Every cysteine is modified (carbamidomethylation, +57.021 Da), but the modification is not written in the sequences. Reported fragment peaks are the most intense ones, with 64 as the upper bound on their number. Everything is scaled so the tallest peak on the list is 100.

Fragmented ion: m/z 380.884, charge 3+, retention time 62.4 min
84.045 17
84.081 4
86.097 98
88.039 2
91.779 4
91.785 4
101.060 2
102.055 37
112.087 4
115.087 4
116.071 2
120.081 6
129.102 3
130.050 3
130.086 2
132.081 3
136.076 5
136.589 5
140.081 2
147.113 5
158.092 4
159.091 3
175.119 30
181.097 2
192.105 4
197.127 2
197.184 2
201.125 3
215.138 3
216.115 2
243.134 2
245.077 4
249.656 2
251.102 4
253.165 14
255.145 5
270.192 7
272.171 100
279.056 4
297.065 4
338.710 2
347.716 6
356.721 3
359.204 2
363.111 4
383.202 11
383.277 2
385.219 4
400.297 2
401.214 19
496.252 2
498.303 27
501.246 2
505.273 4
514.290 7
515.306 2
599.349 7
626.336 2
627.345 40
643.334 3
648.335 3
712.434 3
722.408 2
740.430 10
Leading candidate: IRIDELEPR (confident, 99%)
Mods: none
Formula: C49H85N15O16
Bonds covered: 7 of 8
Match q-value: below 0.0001
Organism: Mus musculus
Ions assigned: 84.045 = Imm-E-H2O, 86.097 = Imm-L/I, 88.039 = Imm-D, 102.055 = Imm-E, 112.087 = Imm-R-NH3, 136.589 = y2(2+), 158.092 = y1-NH3, 175.119 = y1, 192.105 = y3-H2O(2+), 215.138 = int(EL-CO), 243.134 = int(EL), 245.077 = int(DE), 249.656 = b4(2+), 253.165 = b2-NH3, 255.145 = y2-NH3, 270.192 = b2, 272.171 = y2, 383.202 = y3-H2O, 383.277 = b3, 385.219 = int(RID), 401.214 = y3, 498.303 = b4, 505.273 = y8-H2O(2+), 599.349 = a5, 627.345 = b5, 643.334 = y5, 712.434 = a6, 740.430 = b6

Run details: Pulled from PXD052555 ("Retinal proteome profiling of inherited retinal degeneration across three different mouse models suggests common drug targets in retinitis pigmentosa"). Species: Mus musculus. Sample conditions: material: retina; genotype: wild type; health: healthy; time: postnatal day 38; setting: dark rearing to postnatal day 28, then cyclic light rearing for 9 days; sex: male. Protein digestion was performed with trypsin. Mass spectrometer Q Exactive, fragmentation HCD.